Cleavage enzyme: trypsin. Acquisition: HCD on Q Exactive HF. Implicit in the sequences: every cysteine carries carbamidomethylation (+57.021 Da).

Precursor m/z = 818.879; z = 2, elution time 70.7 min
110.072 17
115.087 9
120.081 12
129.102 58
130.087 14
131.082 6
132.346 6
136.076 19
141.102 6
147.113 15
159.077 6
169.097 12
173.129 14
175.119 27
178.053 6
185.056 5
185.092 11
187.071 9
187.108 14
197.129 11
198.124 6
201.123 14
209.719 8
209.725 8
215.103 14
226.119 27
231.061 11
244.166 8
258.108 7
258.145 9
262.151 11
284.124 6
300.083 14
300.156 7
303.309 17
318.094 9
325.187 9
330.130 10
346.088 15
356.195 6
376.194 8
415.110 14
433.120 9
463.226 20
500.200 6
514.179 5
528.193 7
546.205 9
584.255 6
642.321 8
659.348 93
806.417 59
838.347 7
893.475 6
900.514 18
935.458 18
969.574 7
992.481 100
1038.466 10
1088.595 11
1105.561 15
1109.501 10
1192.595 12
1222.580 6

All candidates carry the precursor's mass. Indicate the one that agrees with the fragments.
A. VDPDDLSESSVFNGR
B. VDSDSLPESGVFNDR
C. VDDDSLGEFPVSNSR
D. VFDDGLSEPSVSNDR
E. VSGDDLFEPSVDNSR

Option C: VDDDSLGEFPVSNSR. The number of matched b and y ions is 2 for A, 2 for B, 12 for C, 1 for D and 4 for E.

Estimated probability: 99%
Fragment ions:
| m/z | ion |
|---|---|
| 175.119 | y1 |
| 262.151 | y2 |
| 376.194 | y3 |
| 463.226 | y4 |
| 659.348 | y6 |
| 806.417 | y7 |
| 935.458 | y8 |
| 992.481 | y9 |
| 1105.561 | y10 |
| 1192.595 | y11 |
| 215.103 | b2 |
| 330.130 | b3 |
| 642.321 | y6-NH3 |
| 514.179 | b5-H2O |
| 187.108 | a2 |
| 159.077 | internal GE-CO |
| 173.129 | internal SL-CO |
| 187.071 | internal GE |
| 197.129 | internal PV |
| 201.123 | internal SL |
| 231.061 | internal DD |
| 258.145 | internal SLG |
| 300.083 | internal DDS-H2O |
| 300.156 | internal LGE |
| 318.094 | internal DDS |
| 346.088 | internal DDD |
| 433.120 | internal DDDS |
| 120.081 | immonium F |